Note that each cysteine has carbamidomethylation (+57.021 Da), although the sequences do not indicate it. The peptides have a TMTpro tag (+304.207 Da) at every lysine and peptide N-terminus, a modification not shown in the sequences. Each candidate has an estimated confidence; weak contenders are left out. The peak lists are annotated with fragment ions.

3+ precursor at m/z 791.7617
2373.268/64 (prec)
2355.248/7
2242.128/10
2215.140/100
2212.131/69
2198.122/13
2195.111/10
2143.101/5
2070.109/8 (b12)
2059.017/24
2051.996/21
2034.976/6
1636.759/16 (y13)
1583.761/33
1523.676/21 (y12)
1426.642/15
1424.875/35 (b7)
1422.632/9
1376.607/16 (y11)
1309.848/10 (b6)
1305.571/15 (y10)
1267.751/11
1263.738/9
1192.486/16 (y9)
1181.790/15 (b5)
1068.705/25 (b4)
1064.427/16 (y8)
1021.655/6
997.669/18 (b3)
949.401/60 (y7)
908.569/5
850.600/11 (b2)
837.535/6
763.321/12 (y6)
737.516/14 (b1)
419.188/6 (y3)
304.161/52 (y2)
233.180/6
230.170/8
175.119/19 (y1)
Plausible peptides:
1. KIFALQDWSQEDER (99%)
Modified residues: only the fixed ones | Monoisotopic mass: 2372.2622 Da | Matched intensity: 55% | Bond coverage: 11 of 13 | Protein match: Succinate--CoA ligase [ADP-forming] subunit beta, mitochondrial (Sucla2, A0A8I6A1U8) | Protein positions: 275-288 | Taxon: Rattus norvegicus | Order taken from the database: S9-E11

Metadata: Sample species: Rattus norvegicus. Sample details: material: hippocampus; time: aged (70 weeks old at start); tmt mix: ethanol gavage and water gavage rats; fraction: 11. The enzyme used for digestion was trypsin. The mass spectrometer used for acquisition was Q Exactive HF.